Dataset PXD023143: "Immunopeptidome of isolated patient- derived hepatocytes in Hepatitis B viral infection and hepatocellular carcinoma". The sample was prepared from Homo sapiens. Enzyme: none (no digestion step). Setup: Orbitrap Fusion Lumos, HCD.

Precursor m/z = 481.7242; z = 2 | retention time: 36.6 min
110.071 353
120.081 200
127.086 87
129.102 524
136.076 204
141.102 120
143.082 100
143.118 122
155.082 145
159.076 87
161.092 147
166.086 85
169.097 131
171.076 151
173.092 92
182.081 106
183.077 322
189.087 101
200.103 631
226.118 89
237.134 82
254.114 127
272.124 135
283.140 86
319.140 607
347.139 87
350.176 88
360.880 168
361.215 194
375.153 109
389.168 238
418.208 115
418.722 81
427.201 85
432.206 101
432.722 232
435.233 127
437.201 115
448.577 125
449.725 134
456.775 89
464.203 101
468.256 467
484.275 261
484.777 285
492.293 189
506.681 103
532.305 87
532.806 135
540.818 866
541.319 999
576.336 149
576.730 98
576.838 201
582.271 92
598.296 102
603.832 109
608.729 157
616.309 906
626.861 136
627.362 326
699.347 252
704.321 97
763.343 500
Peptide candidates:
1. AQM(+15.99)PTVHY (confidence 99%)
Mods: oxidation on M3; Calculated mass: 961.4328 Da; Matched intensity: 34%; Bond coverage: 5 of 7; Measured neutral mass: 961.434 Da; Residues the ladder does not order: A1-Q2, P4-T5
Assigned peaks:
y1 182.081
y2 319.140
y3 418.208
y5 616.309
y6 763.343
b2 200.103
b3 347.139
y5-H2O 598.296
y6-CH4SO 699.347
y7-H2O^2 437.201
b2-NH3 183.077
b3-CH4SO 283.140
precursor-CH4SO^2 449.725
internal PTVH 435.233
H immonium 110.071
Y immonium 136.076